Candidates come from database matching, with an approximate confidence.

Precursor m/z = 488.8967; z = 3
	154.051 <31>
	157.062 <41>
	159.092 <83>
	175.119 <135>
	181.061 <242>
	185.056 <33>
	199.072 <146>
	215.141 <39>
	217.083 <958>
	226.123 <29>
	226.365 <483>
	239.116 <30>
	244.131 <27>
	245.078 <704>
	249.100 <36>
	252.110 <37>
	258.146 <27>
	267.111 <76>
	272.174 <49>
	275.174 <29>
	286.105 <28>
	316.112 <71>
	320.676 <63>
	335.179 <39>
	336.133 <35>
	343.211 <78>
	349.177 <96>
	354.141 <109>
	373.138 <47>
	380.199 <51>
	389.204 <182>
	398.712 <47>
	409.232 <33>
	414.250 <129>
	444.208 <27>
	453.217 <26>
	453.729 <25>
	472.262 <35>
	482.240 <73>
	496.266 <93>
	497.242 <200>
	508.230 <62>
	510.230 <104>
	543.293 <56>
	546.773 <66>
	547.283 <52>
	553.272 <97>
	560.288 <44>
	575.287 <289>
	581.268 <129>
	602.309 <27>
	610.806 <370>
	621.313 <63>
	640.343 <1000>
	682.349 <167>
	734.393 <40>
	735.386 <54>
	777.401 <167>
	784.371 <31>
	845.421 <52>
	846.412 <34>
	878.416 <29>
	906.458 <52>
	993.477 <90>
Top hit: DEAGVSEHPEAPAR (0.99)
Modified residues: none | Formula: C60H93N19O24 | Monoisotopic mass: 1463.6641 Da | Intensity explained: 65% | Observed mass: 1463.668 Da
Peak assignments:
175.119	y1
343.211	y3
414.250	y4
543.293	y5
640.343	y6
320.676	y6^2+
777.401	y7
389.204	y7^2+
906.458	y8
453.729	y8^2+
993.477	y9
497.242	y9^2+
546.773	y10^2+
575.287	y11^2+
610.806	y12^2+
245.078	b2
316.112	b3
373.138	b4
380.199	y7-H2O^2+
217.083	a2
239.116	internal EH-CO
244.131	internal GVS
249.100	internal EH-H2O
267.111	internal EH
336.133	internal SEH-H2O
354.141	internal SEH

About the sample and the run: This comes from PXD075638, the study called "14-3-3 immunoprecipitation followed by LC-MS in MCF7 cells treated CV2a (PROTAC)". Source organism: Homo sapiens. The sample: strain: MCF7; material: cells; extract: pan-14-3-3 immunoprecipitation. Protein cleavage by trypsin. The instrument was Orbitrap Exploris 480, and the fragmentation method was HCD.